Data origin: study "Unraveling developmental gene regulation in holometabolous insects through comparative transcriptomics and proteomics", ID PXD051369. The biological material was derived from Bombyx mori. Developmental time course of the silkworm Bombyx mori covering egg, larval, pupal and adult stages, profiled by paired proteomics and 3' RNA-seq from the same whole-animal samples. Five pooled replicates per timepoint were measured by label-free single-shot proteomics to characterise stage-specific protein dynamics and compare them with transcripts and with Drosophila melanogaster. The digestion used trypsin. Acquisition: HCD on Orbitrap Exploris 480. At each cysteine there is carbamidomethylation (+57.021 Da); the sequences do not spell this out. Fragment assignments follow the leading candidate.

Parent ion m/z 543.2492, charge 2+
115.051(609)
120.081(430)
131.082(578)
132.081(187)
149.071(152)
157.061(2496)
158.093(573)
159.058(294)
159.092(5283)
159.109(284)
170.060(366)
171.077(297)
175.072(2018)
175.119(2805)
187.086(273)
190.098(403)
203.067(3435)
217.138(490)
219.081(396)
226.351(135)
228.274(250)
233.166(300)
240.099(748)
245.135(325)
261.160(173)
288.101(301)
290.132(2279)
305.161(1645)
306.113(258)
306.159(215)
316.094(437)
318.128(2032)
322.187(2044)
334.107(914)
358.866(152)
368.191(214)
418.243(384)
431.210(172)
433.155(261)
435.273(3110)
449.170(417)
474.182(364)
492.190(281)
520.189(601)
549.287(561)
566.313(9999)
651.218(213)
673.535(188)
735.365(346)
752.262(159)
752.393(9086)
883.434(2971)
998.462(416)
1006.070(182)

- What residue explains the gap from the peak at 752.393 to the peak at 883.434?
  A gap of 131.041 fits methionine (M), residue mass 131.040.

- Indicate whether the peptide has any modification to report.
  Modifications to report: none.

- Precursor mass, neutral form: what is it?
  It comes to 1084.484 Da, via (m/z − 1.00728) × 2.

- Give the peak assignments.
  y4 (566.313), y5 (752.393), imm W (159.092), b2 (203.067), y3 (435.273), y6 (883.434), y1 (175.119), internal-MW-CO (290.132), y2 (322.187), internal-MW (318.128), a2 (175.072), y2-NH3 (305.161), b3 (334.107), b4 (520.189), y1-NH3 (158.093), y4-NH3 (549.287), b3-H2O (316.094), imm F (120.081), internal-MWM (449.170), y7 (998.462), y3-NH3 (418.243), y5-NH3 (735.365), internal-IF-CO (233.166), a4 (492.190), internal-DMW (433.155), a3 (306.113), y5-NH3(2+) (368.191), internal-IF (261.160), internal-WMI (431.210)

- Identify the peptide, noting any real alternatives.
  SDMWMIFR - confident

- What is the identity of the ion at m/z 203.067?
  m/z 203.067 corresponds to b2, i.e. the first 2 residues (SD), charge 1+.

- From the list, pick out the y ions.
  y1, y2, y3, y4, y5, y6 and y7.

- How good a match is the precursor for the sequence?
  Using the theoretical m/z of 543.2490, one obtains an error of +0.4 ppm.

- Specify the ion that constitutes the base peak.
  The peak at m/z 566.313 is y4: the last 4 residues (MIFR), charge 1+.